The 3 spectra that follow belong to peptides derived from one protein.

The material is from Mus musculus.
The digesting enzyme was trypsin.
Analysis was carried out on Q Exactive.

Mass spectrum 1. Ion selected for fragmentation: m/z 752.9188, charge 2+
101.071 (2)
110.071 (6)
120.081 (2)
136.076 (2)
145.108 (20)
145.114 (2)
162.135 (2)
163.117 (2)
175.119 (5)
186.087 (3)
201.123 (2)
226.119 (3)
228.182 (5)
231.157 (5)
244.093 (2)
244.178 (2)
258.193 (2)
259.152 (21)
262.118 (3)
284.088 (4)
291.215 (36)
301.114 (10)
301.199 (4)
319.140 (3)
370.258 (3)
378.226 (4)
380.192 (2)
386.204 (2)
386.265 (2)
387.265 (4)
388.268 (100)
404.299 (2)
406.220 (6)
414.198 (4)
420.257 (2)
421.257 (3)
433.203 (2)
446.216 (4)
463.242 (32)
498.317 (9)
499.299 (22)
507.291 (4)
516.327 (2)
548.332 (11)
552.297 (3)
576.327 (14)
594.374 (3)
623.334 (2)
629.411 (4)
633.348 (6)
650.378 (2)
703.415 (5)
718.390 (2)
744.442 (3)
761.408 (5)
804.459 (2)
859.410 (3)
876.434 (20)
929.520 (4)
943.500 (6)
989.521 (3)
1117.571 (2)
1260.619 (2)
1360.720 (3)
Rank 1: [iTRAQ4plex]-NFGIGQDIQPK[iTRAQ4plex]
Conf.: high
Other contenders: -
Explained peaks:
101.071,imm Q
120.081,imm F
145.108,cleaved tag
186.087,int(GQ)
226.119,int(QP)
231.157,a1
244.093,int(QD)
259.152,b1
291.215,y1
301.114,int(GQD)
370.258,y2-H2O
378.226,a2
388.268,y2
406.220,b2
414.198,int(IGQD)
446.216,b3-NH3
463.242,b3
498.317,y3-H2O
499.299,y3-NH3
516.327,y3
548.332,a4
576.327,b4
629.411,y4
633.348,b5
744.442,y5
761.408,b6
859.410,b7-NH3
876.434,b7
929.520,y7
989.521,b8
1117.571,b9

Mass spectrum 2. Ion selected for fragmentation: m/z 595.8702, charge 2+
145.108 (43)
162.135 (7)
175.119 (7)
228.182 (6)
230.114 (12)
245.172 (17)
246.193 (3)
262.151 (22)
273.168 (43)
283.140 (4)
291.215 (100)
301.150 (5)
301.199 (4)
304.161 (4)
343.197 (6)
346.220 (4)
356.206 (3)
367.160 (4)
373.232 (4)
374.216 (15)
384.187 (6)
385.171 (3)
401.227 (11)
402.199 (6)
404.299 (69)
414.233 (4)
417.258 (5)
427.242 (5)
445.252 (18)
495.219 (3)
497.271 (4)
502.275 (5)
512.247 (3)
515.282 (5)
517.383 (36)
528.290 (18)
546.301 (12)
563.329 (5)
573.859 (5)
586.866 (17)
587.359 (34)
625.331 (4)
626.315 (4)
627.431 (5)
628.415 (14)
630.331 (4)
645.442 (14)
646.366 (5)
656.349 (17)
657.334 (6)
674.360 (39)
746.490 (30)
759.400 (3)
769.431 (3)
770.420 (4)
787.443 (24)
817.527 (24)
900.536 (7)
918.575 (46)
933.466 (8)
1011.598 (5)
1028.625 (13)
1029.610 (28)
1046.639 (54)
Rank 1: [iTRAQ4plex]-QTATQLLK[iTRAQ4plex]
Conf.: high
Other contenders: -
Explained peaks:
145.108,cleaved tag
230.114,int(TQ)
245.172,a1
273.168,b1
283.140,int(ATQ-H2O)
291.215,y1
301.150,int(ATQ)
343.197,int(TQL)
346.220,a2
356.206,b2-H2O
374.216,b2
402.199,int(TATQ)
404.299,y2
414.233,int(ATQL)
417.258,a3
427.242,b3-H2O
445.252,b3
517.383,y3
528.290,b4-H2O
546.301,b4
586.866,precursor-H2O^2+
587.359,precursor-NH3^2+
627.431,y4-H2O
628.415,y4-NH3
645.442,y4
646.366,a5
656.349,b5-H2O
657.334,b5-NH3
674.360,b5
746.490,y5
769.431,b6-H2O
770.420,b6-NH3
787.443,b6
817.527,y6
900.536,b7
918.575,y7

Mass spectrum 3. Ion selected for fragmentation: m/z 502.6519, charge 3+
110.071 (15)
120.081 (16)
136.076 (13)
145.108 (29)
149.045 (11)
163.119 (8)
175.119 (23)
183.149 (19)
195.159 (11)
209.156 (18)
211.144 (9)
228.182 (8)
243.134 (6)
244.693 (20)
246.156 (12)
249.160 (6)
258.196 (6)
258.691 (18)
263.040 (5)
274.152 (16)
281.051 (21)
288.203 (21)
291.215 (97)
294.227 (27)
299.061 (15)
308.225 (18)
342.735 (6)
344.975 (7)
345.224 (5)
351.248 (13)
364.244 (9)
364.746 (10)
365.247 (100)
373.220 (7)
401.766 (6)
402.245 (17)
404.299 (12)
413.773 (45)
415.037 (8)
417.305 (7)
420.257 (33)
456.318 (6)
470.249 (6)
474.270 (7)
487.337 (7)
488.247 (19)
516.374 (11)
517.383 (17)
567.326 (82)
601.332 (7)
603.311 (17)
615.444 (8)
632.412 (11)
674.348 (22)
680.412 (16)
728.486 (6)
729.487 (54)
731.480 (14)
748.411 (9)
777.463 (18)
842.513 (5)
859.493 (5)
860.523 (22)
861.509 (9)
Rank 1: [iTRAQ4plex]-K[iTRAQ4plex]VVNPLFEK[iTRAQ4plex]
Conf.: high
Other contenders: -
Explained peaks:
120.081,imm F
145.108,cleaved tag
183.149,int(PL-CO)
209.156,b1^2+
211.144,int(PL)
258.691,b2^2+
291.215,y1
308.225,b3^2+
365.247,b4^2+
402.245,y2-H2O
413.773,b5^2+
417.305,b1
420.257,y2
516.374,b2
567.326,y3
615.444,b3
680.412,y4
729.487,b4
777.463,y5

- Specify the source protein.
  Large ribosomal subunit protein eL8 (Rpl7a, P12970).

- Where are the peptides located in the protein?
  KVVNPLFEK (26-34), NFGIGQDIQPK (38-48), QTATQLLK (90-97).

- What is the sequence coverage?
  The peptides cover 28 of the 266 residues, i.e. 11%.